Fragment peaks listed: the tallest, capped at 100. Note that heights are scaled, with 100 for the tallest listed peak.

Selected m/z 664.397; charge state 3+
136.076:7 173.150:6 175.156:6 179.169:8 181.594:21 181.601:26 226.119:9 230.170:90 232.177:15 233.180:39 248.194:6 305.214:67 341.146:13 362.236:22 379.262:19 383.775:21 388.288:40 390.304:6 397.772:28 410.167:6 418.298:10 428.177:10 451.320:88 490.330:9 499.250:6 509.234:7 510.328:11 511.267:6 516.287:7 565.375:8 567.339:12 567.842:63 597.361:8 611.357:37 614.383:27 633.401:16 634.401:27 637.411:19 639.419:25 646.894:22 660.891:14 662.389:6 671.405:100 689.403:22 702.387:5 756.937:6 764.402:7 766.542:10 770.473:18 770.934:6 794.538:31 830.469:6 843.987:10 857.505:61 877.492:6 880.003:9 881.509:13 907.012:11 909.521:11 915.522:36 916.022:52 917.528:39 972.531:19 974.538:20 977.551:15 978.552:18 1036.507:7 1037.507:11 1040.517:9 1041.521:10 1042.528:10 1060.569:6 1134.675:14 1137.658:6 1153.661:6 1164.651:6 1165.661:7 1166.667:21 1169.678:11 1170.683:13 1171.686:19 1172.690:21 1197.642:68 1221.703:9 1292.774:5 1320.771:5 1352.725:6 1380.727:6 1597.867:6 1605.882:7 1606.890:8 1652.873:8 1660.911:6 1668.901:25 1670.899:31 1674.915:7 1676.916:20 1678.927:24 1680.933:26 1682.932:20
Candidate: (tmtpro)-GK(tmtpro)PQDSVGYK(tmtpro), very strong, 99%
Share of listed intensity explained: 40% | Backbone bonds with an ion: 8 of 9 | Species: Mus musculus | Neutral mass: 1990.169 Da | Order not fixed by the main ion series: P3-Q4
Ions assigned: 136.076 = Y immonium | 305.214 = tag ion | 341.146 = int(PQD) | 362.236 = b(1) | 397.772 = b(2)^2 | 428.177 = int(PQDS) | 451.320 = y(1) | 510.328 = b(4)^2 | 567.842 = b(5)^2 | 597.361 = y(2)-NH3 | 611.357 = b(6)^2 | 614.383 = y(2) | 660.891 = b(7)^2 | 671.405 = y(3) | 689.403 = b(8)^2 | 766.542 = a(2) | 770.473 = y(4) | 770.934 = b(9)^2 | 794.538 = b(2) | 857.505 = y(5) | 972.531 = y(6) | 1134.675 = b(5) | 1197.642 = y(8) | 1221.703 = b(6) | 1292.774 = a(7) | 1320.771 = b(7)

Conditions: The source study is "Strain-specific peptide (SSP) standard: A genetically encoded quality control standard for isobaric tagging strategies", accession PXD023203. The sample was taken from Mus musculus. Sample details: material: liver; mixed channels: liver from 8 mouse strains (129S1/SvImJ, A/J, C57BL/6J, CAST/EiJ, NOD/ShiLtJ, NZO/HlLtJ, PWK/PhJ, WSB/EiJ). Proteolysis was carried out with trypsin. Setup: Orbitrap Eclipse, HCD.